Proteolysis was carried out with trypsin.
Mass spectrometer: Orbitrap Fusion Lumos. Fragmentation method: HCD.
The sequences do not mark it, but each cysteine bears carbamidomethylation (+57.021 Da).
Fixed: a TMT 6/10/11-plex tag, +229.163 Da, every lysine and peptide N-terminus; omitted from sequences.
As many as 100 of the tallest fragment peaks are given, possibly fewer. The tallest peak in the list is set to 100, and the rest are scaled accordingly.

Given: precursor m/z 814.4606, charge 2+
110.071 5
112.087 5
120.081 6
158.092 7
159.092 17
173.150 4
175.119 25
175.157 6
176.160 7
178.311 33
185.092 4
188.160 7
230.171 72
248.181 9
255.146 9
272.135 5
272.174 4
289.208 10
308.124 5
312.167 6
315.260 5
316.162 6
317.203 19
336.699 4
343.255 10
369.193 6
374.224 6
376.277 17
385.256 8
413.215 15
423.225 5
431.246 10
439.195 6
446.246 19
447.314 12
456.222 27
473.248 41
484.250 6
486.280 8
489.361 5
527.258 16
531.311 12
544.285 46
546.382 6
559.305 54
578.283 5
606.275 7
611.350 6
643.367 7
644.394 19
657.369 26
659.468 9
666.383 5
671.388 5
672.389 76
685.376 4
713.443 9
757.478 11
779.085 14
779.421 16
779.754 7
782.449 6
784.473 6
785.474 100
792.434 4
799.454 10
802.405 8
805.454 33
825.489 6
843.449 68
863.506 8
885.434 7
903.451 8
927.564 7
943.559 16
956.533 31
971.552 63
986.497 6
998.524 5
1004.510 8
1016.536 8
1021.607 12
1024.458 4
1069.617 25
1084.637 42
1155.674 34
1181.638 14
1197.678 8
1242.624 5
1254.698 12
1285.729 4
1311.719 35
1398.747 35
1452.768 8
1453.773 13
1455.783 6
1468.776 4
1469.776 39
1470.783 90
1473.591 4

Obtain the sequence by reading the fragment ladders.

Precursor m/z = 814.4606, charge = 2+, neutral mass = 1626.907 Da.

Take water plus a proton (19.018) as the start and read the y series from the C-terminus:
y1 175.119: +156.101 = R
y? 473.248: +298.129 = an unresolved gap
y? 544.285: +71.037 = A
y? 657.369: +113.084 = L/I
y? 843.449: +186.080 = W
y? 956.533: +113.084 = L/I
y? 1069.617: +113.084 = L/I
y? 1197.678: +128.061 = Q
y? 1254.698: +57.020 = G
y? 1311.719: +57.021 = G
The whole peptide (MH+) lies 316.19 above the last y ion, matching S with the terminal +229.16

From a start of one proton (1.007), the b ions read from the N-terminal end:
b1 317.203: +316.196 = S with the terminal +229.16
b2 374.224: +57.021 = G
b3 431.246: +57.022 = G
b4 559.305: +128.059 = Q
b5 672.389: +113.084 = L/I
b6 785.474: +113.085 = L/I
b7 971.552: +186.078 = W
b8 1084.637: +113.085 = L/I
b9 1155.674: +71.037 = A

From these steps alone: SGGQLLWLA[298.129]R. Leu and Ile weigh the same, so both are written L.

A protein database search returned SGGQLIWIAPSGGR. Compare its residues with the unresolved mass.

298.129 = PSGG (calculated 298.128)
The whole peptide comes to 1626.904 Da, against 1626.907 measured.

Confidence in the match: 99%
Assignments: 175.119: y_1; 473.248: y_5; 544.285: y_6; 657.369: y_7; 843.449: y_8; 956.533: y_9; 1069.617: y_10; 1197.678: y_11; 1254.698: y_12; 1311.719: y_13; 317.203: b_1; 374.224: b_2; 431.246: b_3; 559.305: b_4; 672.389: b_5; 785.474: b_6; 971.552: b_7; 1084.637: b_8; 1155.674: b_9; 158.092: y_1-17; 272.135: y_3-17; 456.222: y_5-17; 527.258: y_6-17; 289.208: a_1; 531.311: a_4; 644.394: a_5; 757.478: a_6; 943.559: a_7; 805.454: precursor-18(2+); 185.092: internal PS; 112.087: immonium R-17; 159.092: immonium W; 230.171: intact tag